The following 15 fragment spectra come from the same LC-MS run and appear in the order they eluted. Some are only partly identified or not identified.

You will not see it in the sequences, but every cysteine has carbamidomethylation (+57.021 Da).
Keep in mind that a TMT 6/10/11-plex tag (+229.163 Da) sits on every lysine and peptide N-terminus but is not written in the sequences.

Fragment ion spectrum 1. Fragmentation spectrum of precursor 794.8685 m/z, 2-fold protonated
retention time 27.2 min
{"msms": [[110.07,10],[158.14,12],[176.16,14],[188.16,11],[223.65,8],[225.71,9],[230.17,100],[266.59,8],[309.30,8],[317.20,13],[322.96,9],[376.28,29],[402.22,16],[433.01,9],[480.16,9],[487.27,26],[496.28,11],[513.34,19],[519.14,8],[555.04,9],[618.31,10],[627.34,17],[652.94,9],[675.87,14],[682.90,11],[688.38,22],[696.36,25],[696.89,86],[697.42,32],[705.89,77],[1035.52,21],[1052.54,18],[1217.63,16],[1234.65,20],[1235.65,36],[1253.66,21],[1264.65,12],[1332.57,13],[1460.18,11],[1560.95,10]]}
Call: GDS[+79.9663]RS[+79.9663]PSHK
Match confidence: fairly confident
Modifications: phosphorylation on S3 and phosphorylation on S5 | Precursor mass error: +0.7 ppm | Intensity explained: 27% | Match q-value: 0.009
Ion assignments: 376.28 -> y1 | 513.34 -> y2 | 697.42 -> y4 | 402.22 -> b2 | 627.34 -> b4-H3PO4 | 110.07 -> H immonium | 230.17 -> whole tag

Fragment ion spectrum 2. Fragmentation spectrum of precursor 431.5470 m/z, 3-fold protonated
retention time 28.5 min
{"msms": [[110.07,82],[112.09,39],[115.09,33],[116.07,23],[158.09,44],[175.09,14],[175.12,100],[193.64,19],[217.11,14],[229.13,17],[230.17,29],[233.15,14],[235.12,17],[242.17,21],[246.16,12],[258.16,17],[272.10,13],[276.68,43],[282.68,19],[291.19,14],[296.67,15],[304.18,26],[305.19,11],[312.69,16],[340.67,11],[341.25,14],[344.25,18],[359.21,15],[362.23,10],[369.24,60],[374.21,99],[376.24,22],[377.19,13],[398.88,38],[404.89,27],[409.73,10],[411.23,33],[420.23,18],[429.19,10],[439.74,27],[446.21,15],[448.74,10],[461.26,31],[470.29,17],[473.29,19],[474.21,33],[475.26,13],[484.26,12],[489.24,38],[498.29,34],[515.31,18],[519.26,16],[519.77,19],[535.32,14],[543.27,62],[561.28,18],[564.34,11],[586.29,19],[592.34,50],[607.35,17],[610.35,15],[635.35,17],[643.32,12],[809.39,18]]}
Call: RPS[+79.9663]GPDGAAR
Match confidence: confident
Modifications: phosphorylation on S3 | Precursor mass error: -3.5 ppm | Intensity explained: 37% | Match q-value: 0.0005
Ion assignments: 175.12 -> y1 | 246.16 -> y2 | 374.21 -> y4 | 489.24 -> y5 | 586.29 -> y6 | 643.32 -> y7 | 193.64 -> b1++ | 242.17 -> b2++ | 158.09 -> y1-NH3 | 229.13 -> y2-NH3 | 809.39 -> y9-H3PO4 | 276.68 -> b3-H3PO4++ | 305.19 -> b4-H3PO4++ | 411.23 -> b6-H3PO4++ | 439.74 -> b7-H3PO4++ | 475.26 -> b8-H3PO4++ | 112.09 -> R-NH3 immonium | 230.17 -> whole tag

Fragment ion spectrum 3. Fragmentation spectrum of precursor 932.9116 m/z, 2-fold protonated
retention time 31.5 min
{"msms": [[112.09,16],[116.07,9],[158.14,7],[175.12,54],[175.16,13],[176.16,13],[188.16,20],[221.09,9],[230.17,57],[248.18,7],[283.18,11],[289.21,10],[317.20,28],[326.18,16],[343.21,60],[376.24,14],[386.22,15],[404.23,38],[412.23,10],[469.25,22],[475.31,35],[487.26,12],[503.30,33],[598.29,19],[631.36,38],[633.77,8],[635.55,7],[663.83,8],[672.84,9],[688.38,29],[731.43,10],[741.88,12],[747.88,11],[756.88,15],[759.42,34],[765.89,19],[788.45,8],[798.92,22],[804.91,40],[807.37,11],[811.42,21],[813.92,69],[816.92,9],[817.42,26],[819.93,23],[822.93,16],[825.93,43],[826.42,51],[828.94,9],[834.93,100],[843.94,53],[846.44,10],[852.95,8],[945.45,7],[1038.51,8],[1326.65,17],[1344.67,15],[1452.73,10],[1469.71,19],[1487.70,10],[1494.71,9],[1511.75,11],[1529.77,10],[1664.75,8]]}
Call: SSVQGASS[+79.9663]REGS[+79.9663]PAR
Match confidence: leaning
Also possible: SSVQGAS[+79.9663]SREGS[+79.9663]PAR - doubtful
Ion assignments (first sequence): 175.12 -> y1 | 343.21 -> y3 | 317.20 -> b1 | 404.23 -> b2 | 503.30 -> b3 | 631.36 -> b4 | 688.38 -> b5 | 759.42 -> b6 | 846.44 -> b7 | 326.18 -> y3-NH3 | 412.23 -> y4-H3PO4 | 469.25 -> y5-H3PO4 | 598.29 -> y6-H3PO4 | 386.22 -> b2-H2O | 289.21 -> a1 | 376.24 -> a2 | 475.31 -> a3 | 731.43 -> a6 | 112.09 -> R-NH3 immonium | 230.17 -> whole tag

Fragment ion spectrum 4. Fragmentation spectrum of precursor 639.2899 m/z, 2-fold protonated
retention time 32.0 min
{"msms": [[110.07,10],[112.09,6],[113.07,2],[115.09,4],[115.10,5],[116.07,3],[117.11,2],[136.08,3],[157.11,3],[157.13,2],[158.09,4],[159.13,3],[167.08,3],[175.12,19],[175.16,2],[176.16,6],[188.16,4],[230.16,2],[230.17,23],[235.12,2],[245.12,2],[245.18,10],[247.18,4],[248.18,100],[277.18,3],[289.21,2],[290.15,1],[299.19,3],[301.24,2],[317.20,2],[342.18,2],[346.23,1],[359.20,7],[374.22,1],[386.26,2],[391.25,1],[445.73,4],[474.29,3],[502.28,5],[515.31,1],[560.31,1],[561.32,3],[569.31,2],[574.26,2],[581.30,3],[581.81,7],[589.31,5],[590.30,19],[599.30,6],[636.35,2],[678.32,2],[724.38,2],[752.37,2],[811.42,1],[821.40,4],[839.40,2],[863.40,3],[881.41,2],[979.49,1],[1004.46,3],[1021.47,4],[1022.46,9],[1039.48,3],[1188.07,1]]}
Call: SGQSYS[+79.9663]PSR
Match confidence: confident
Modifications: phosphorylation on S6 | Precursor mass error: +0.0 ppm | Intensity explained: 35%
Ion assignments: 175.12 -> y1 | 359.20 -> y3 | 317.20 -> b1 | 374.22 -> b2 | 502.28 -> b3 | 589.31 -> b4 | 752.37 -> b5 | 157.11 -> y1-H2O | 158.09 -> y1-NH3 | 245.12 -> y2-NH3 | 342.18 -> y3-NH3 | 678.32 -> y6-H3PO4 | 863.40 -> y8-H3PO4 | 821.40 -> b6-H3PO4 | 289.21 -> a1 | 346.23 -> a2 | 474.29 -> a3 | 561.32 -> a4 | 724.38 -> a5 | 590.30 -> prec-H3PO4++ | 112.09 -> R-NH3 immonium | 136.08 -> Y immonium | 230.17 -> whole tag

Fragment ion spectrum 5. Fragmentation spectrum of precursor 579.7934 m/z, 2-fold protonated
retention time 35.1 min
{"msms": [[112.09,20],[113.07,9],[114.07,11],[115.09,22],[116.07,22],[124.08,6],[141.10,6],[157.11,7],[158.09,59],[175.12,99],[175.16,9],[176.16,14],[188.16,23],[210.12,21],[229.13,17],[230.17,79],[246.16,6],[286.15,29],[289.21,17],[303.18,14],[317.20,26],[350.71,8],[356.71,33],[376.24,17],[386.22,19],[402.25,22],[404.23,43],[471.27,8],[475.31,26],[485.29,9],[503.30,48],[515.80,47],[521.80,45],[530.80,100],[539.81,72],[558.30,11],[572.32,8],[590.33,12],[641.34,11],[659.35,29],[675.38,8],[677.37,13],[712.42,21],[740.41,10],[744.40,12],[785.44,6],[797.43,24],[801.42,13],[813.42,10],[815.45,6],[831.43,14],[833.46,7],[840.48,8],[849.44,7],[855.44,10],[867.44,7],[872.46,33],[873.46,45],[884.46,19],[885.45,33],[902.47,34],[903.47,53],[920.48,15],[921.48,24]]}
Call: SSVSS[+79.9663]VGAR
Match confidence: fairly confident
Modifications: phosphorylation on S5 | Precursor mass error: +6.7 ppm | Intensity explained: 49%
Ion assignments: 175.12 -> y1 | 246.16 -> y2 | 303.18 -> y3 | 402.25 -> y4 | 317.20 -> b1 | 404.23 -> b2 | 503.30 -> b3 | 590.33 -> b4 | 157.11 -> y1-H2O | 158.09 -> y1-NH3 | 229.13 -> y2-NH3 | 286.15 -> y3-NH3 | 471.27 -> y5-H3PO4 | 558.30 -> y6-H3PO4 | 744.40 -> y8-H3PO4 | 386.22 -> b2-H2O | 485.29 -> b3-H2O | 572.32 -> b4-H2O | 659.35 -> b5-H3PO4 | 815.45 -> b7-H3PO4 | 289.21 -> a1 | 376.24 -> a2 | 475.31 -> a3 | 530.80 -> prec-H3PO4++ | 112.09 -> R-NH3 immonium | 230.17 -> whole tag

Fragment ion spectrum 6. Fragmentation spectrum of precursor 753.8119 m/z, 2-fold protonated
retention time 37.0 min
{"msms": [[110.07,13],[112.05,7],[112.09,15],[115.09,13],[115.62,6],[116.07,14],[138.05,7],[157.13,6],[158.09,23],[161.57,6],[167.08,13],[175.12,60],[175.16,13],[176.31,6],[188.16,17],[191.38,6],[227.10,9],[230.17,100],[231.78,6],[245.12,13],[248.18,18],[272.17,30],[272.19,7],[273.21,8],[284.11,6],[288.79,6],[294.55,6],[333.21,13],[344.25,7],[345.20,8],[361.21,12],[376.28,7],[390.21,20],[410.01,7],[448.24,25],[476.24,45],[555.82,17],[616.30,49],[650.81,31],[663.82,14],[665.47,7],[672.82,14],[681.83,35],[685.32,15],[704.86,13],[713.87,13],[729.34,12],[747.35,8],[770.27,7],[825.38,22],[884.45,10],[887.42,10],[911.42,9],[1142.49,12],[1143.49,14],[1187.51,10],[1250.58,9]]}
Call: MDM[+15.9949]TS[+79.9663]PEQSR
Match confidence: fairly confident
Modifications: oxidation on M3 and phosphorylation on S5 | Precursor mass error: -0.1 ppm | Intensity explained: 43%
Ion assignments: 175.12 -> y1 | 390.21 -> y3 | 616.30 -> y5 | 361.21 -> b1 | 476.24 -> b2 | 158.09 -> y1-NH3 | 245.12 -> y2-NH3 | 685.32 -> y6-H3PO4 | 333.21 -> a1 | 448.24 -> a2 | 112.09 -> R-NH3 immonium | 230.17 -> whole tag

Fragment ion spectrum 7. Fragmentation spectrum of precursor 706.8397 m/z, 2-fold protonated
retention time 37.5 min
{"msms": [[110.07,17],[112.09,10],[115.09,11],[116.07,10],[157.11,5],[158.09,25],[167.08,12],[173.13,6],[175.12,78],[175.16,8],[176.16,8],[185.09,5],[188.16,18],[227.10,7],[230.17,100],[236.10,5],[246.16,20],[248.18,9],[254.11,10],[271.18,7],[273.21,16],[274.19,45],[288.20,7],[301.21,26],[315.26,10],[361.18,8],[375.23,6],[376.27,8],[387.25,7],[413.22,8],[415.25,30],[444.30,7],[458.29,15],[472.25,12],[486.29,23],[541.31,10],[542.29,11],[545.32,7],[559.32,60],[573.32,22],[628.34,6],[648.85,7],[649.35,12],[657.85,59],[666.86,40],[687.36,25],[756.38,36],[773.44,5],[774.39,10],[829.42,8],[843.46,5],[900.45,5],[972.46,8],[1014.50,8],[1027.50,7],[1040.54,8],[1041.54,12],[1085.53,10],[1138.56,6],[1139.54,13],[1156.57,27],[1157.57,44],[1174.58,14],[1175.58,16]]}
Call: ANASNS[+79.9663]PSSLR
Match confidence: confident
Modifications: phosphorylation on S6 | Precursor mass error: -0.8 ppm | Intensity explained: 58% | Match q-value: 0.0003
Ion assignments: 175.12 -> y1 | 288.20 -> y2 | 375.23 -> y3 | 559.32 -> y5 | 301.21 -> b1 | 415.25 -> b2 | 486.29 -> b3 | 573.32 -> b4 | 687.36 -> b5 | 157.11 -> y1-H2O | 158.09 -> y1-NH3 | 271.18 -> y2-NH3 | 541.31 -> y5-H2O | 542.29 -> y5-NH3 | 628.34 -> y6-H3PO4 | 829.42 -> y8-H3PO4 | 900.45 -> y9-H3PO4 | 1014.50 -> y10-H3PO4 | 756.38 -> b6-H3PO4 | 1027.50 -> b9-H3PO4 | 273.21 -> a1 | 387.25 -> a2 | 458.29 -> a3 | 545.32 -> a4 | 657.85 -> prec-H3PO4++ | 167.08 -> int PS-H2O | 185.09 -> int PS | 112.09 -> R-NH3 immonium | 230.17 -> whole tag

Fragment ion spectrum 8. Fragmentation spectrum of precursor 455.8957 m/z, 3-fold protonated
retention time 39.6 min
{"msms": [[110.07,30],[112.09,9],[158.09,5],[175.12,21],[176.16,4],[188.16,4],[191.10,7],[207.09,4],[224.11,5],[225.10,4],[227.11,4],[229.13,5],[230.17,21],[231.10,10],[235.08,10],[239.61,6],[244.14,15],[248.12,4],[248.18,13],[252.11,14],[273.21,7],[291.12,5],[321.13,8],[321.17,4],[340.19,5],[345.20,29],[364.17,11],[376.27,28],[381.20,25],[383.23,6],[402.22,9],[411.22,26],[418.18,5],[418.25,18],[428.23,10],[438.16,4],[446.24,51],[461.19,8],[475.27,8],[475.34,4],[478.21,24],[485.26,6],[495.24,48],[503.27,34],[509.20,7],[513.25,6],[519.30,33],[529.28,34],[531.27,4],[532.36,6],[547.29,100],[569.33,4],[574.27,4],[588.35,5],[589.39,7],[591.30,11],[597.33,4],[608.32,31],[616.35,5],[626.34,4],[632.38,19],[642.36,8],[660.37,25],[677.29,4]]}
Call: DTTIINHS[+79.9663]R
Match confidence: confident
Modifications: phosphorylation on S8 | Precursor mass error: +0.0 ppm | Intensity explained: 62%
Ion assignments: 175.12 -> y1 | 345.20 -> b1 | 446.24 -> b2 | 547.29 -> b3 | 660.37 -> b4 | 158.09 -> y1-NH3 | 244.14 -> y2-H3PO4 | 381.20 -> y3-H3PO4 | 191.10 -> y3-H3PO4++ | 495.24 -> y4-H3PO4 | 248.12 -> y4-H3PO4++ | 608.32 -> y5-H3PO4 | 428.23 -> b2-H2O | 529.28 -> b3-H2O | 642.36 -> b4-H2O | 418.25 -> a2 | 519.30 -> a3 | 632.38 -> a4 | 224.11 -> int NH-CO | 252.11 -> int NH | 110.07 -> H immonium | 112.09 -> R-NH3 immonium | 230.17 -> whole tag

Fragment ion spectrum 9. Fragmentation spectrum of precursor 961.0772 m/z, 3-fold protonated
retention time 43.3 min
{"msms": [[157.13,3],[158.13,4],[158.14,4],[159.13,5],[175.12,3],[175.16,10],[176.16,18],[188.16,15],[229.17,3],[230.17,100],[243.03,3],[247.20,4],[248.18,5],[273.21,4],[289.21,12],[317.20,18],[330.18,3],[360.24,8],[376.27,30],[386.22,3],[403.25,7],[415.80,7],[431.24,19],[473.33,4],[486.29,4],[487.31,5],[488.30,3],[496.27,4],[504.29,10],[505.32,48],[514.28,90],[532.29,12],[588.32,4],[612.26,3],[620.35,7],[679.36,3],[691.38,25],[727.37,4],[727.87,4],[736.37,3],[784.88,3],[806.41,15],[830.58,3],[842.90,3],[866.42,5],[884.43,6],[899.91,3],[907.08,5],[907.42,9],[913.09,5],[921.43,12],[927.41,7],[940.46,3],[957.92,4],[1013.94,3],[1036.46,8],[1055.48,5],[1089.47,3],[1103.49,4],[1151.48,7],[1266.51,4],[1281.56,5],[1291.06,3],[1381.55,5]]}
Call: SNT[+79.9663]PM[+15.9949]GDKDDDDDDDADEK
Match confidence: confident
Modifications: phosphorylation on T3 and oxidation on M5 | Precursor mass error: -0.1 ppm | Intensity explained: 66% | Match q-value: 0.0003
Ion assignments: 376.27 -> y1 | 505.32 -> y2 | 620.35 -> y3 | 691.38 -> y4 | 806.41 -> y5 | 921.43 -> y6 | 1036.46 -> y7 | 1151.48 -> y8 | 1266.51 -> y9 | 1381.55 -> y10 | 927.41 -> y12++ | 317.20 -> b1 | 431.24 -> b2 | 612.26 -> b3 | 487.31 -> y2-H2O | 514.28 -> b3-H3PO4 | 289.21 -> a1 | 403.25 -> a2 | 588.32 -> int DKD | 230.17 -> whole tag

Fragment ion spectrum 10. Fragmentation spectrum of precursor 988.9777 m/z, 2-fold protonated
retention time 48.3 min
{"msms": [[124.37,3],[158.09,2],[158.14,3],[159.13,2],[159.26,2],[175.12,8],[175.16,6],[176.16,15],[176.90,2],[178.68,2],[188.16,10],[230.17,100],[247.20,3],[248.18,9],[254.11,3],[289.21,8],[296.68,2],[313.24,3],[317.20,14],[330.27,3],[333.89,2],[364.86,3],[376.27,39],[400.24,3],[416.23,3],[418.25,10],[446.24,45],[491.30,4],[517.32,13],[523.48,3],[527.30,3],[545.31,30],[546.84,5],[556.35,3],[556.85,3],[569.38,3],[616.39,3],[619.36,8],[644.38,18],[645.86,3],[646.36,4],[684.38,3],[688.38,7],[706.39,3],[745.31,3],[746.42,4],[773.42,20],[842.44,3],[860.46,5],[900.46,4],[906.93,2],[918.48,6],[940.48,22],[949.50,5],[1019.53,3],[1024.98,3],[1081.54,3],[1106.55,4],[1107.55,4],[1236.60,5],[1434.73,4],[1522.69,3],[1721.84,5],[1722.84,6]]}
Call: SEVVESTT[+79.9663]ESQDK
Match confidence: leaning
Also possible: SEVVESTTES[+79.9663]QDK - doubtful; SEVVEST[+79.9663]TESQDK - doubtful
Ion assignments (first sequence): 376.27 -> y1 | 491.30 -> y2 | 619.36 -> y3 | 706.39 -> y4 | 317.20 -> b1 | 446.24 -> b2 | 545.31 -> b3 | 644.38 -> b4 | 773.42 -> b5 | 860.46 -> b6 | 688.38 -> y4-H2O | 918.48 -> y6-H3PO4 | 1019.53 -> y7-H3PO4 | 1106.55 -> y8-H3PO4 | 842.44 -> b6-H2O | 289.21 -> a1 | 418.25 -> a2 | 517.32 -> a3 | 616.39 -> a4 | 230.17 -> whole tag

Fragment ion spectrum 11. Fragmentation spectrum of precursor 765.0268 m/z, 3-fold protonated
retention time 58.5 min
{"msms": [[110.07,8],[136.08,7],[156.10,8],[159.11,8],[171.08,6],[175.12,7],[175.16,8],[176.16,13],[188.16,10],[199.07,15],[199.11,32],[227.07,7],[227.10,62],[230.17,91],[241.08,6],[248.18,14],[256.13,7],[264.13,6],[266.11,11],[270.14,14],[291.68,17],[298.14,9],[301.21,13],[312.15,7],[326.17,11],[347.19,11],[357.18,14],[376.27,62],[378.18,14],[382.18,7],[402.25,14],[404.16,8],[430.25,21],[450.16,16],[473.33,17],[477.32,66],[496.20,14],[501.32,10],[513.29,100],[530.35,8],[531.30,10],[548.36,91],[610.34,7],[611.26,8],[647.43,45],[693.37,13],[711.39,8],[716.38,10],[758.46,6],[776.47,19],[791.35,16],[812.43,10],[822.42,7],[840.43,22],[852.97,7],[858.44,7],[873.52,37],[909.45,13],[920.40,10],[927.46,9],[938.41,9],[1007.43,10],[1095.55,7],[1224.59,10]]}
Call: AET[+79.9663]PTESVS[+79.9663]EPEVATK
Match confidence: fairly confident
Also possible: AET[+79.9663]PTES[+79.9663]VSEPEVATK - doubtful
Modifications: phosphorylation on T3 and phosphorylation on S9 | Precursor mass error: +0.2 ppm | Intensity explained: 67%
Ion assignments (first sequence): 376.27 -> y1 | 477.32 -> y2 | 548.36 -> y3 | 647.43 -> y4 | 776.47 -> y5 | 873.52 -> y6 | 301.21 -> b1 | 430.25 -> b2 | 611.26 -> b3 | 938.41 -> b6 | 530.35 -> y3-H2O | 758.46 -> y5-H2O | 513.29 -> b3-H3PO4 | 610.34 -> b4-H3PO4 | 711.39 -> b5-H3PO4 | 791.35 -> b5-H2O | 840.43 -> b6-H3PO4 | 920.40 -> b6-H2O | 927.46 -> b7-H3PO4 | 1007.43 -> b7-H2O | 402.25 -> a2 | 199.11 -> int PT | 227.10 -> int EP | 326.17 -> int PEV | 230.17 -> whole tag

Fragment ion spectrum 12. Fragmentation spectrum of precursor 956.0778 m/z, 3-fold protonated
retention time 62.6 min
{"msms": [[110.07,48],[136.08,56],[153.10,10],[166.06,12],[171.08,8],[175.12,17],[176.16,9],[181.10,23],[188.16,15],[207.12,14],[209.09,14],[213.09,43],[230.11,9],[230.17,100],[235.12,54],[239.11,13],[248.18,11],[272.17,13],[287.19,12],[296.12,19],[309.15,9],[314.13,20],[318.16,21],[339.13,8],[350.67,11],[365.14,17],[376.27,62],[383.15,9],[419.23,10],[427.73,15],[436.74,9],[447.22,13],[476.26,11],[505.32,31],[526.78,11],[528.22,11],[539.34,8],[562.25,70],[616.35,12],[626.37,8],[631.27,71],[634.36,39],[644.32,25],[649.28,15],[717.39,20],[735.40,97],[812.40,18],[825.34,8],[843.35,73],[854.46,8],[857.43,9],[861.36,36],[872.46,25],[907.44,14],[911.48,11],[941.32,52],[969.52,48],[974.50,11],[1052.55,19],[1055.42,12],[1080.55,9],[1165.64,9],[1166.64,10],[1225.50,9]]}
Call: GCDS[+79.9663]PDPDTSYVLT[+79.9663]PHTEEK
Match confidence: fairly confident
Modifications: phosphorylation on S4 and phosphorylation on T14 | Precursor mass error: -3.7 ppm | Intensity explained: 73%
Ion assignments: 376.27 -> y1 | 505.32 -> y2 | 634.36 -> y3 | 735.40 -> y4 | 872.46 -> y5 | 436.74 -> y5++ | 969.52 -> y6 | 287.19 -> b1 | 447.22 -> b2 | 562.25 -> b3 | 941.32 -> b6 | 616.35 -> y3-H2O | 717.39 -> y4-H2O | 854.46 -> y5-H2O | 427.73 -> y5-H2O++ | 476.26 -> y6-H2O++ | 1052.55 -> y7-H3PO4 | 526.78 -> y7-H3PO4++ | 1165.64 -> y8-H3PO4 | 631.27 -> b4-H3PO4 | 843.35 -> b6-H3PO4 | 1055.42 -> b8-H3PO4 | 419.23 -> a2 | 207.12 -> int PH-CO | 213.09 -> int PD | 235.12 -> int PH | 239.11 -> int HT | 296.12 -> int PDT-H2O | 314.13 -> int PDT | 110.07 -> H immonium | 136.08 -> Y immonium | 230.17 -> whole tag | 1166.64 -> y8-H3PO4 13C

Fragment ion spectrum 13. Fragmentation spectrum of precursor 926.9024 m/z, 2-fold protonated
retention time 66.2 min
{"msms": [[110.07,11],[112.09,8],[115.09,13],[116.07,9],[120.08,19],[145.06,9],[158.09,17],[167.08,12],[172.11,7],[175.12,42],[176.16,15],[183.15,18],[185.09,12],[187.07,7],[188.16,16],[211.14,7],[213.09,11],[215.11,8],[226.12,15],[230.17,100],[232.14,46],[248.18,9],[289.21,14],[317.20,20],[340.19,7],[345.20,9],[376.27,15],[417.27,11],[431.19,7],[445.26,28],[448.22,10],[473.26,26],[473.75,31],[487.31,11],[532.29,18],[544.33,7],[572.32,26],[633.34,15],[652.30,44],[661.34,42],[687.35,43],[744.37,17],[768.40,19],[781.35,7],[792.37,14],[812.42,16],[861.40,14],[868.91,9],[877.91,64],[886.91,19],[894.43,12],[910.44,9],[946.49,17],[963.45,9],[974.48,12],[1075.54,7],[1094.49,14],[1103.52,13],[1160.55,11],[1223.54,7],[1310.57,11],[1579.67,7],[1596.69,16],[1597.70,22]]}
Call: SQSEMS[+79.9663]LEGFSEGR
Match confidence: confident
Modifications: phosphorylation on S6 | Precursor mass error: -0.6 ppm | Intensity explained: 57% | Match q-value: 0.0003
Ion assignments: 175.12 -> y1 | 232.14 -> y2 | 448.22 -> y4 | 652.30 -> y6 | 781.35 -> y7 | 894.43 -> y8 | 317.20 -> b1 | 445.26 -> b2 | 532.29 -> b3 | 661.34 -> b4 | 792.37 -> b5 | 158.09 -> y1-NH3 | 215.11 -> y2-NH3 | 431.19 -> y4-NH3 | 963.45 -> y9-H3PO4 | 1094.49 -> y10-H3PO4 | 1223.54 -> y11-H3PO4 | 1310.57 -> y12-H3PO4 | 861.40 -> b6-H3PO4 | 974.48 -> b7-H3PO4 | 1103.52 -> b8-H3PO4 | 1160.55 -> b9-H3PO4 | 289.21 -> a1 | 417.27 -> a2 | 633.34 -> a4 | 877.91 -> prec-H3PO4++ | 187.07 -> int EG | 112.09 -> R-NH3 immonium | 120.08 -> F immonium | 230.17 -> whole tag

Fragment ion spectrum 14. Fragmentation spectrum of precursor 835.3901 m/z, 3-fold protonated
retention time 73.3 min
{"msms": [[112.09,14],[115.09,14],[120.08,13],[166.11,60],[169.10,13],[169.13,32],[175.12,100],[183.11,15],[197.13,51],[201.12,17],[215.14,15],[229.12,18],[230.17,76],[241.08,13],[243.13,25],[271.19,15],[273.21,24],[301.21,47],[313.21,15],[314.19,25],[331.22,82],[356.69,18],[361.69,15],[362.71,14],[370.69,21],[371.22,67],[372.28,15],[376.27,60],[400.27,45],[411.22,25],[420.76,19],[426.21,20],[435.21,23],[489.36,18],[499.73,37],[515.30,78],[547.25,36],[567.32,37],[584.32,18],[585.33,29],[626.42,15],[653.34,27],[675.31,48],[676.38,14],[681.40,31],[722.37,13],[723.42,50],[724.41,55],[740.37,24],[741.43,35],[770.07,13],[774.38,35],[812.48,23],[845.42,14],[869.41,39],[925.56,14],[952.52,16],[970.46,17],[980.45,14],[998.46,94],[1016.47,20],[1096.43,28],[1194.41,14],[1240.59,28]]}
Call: AVDS[+79.9663]S[+79.9663]SEEIEVEVPVVDRR
Match confidence: tentative
Also possible: AVDS[+79.9663]SS[+79.9663]EEIEVEVPVVDRR - doubtful; AVDSS[+79.9663]S[+79.9663]EEIEVEVPVVDRR - doubtful
Ion assignments (first sequence): 175.12 -> y1 | 331.22 -> y2 | 166.11 -> y2++ | 741.43 -> y6 | 371.22 -> y6++ | 420.76 -> y7++ | 301.21 -> b1 | 400.27 -> b2 | 515.30 -> b3 | 1194.41 -> b8 | 313.21 -> y2-H2O | 314.19 -> y2-NH3 | 723.42 -> y6-H2O | 724.41 -> y6-NH3 | 362.71 -> y6-NH3++ | 952.52 -> y8-NH3 | 584.32 -> b4-H3PO4 | 1096.43 -> b8-H3PO4 | 273.21 -> a1 | 372.28 -> a2 | 169.13 -> int VP-CO | 197.13 -> int VP | 201.12 -> int EV-CO | 215.14 -> int EI-CO | 229.12 -> int EV | 243.13 -> int EI | 411.22 -> int PVVD | 567.32 -> int PVVDR | 112.09 -> R-NH3 immonium | 230.17 -> whole tag

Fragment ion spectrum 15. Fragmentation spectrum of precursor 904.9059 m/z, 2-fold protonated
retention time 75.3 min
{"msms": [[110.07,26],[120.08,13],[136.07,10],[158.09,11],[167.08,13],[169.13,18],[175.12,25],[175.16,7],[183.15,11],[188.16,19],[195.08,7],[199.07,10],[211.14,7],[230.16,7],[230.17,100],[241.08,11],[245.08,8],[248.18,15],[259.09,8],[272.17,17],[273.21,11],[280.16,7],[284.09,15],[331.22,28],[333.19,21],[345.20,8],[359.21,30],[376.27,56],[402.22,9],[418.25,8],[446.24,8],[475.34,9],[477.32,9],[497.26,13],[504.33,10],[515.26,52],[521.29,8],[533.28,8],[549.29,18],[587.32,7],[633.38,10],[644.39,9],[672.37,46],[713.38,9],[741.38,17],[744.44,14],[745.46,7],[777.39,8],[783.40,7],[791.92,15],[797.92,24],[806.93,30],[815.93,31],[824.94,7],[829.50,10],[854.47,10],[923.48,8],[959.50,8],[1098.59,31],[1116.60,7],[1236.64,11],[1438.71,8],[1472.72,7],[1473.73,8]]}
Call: ESS[+79.9663]PFLS[+79.9663]PLEASR
Match confidence: confident
Modifications: phosphorylation on S3 and phosphorylation on S7 | Precursor mass error: -1.4 ppm | Intensity explained: 39%
Ion assignments: 175.12 -> y1 | 333.19 -> y3 | 672.37 -> y6 | 359.21 -> b1 | 446.24 -> b2 | 158.09 -> y1-NH3 | 741.38 -> y7-H3PO4 | 854.47 -> y8-H3PO4 | 1098.59 -> y10-H3PO4 | 515.26 -> b3-H3PO4 | 331.22 -> a1 | 418.25 -> a2 | 120.08 -> F immonium | 230.17 -> whole tag

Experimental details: The biological source of the sample is Homo sapiens. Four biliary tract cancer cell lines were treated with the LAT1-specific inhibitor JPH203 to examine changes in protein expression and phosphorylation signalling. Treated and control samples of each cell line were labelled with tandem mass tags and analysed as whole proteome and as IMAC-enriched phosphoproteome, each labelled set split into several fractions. The proteins underwent trypsin digestion. Instrument = Q Exactive.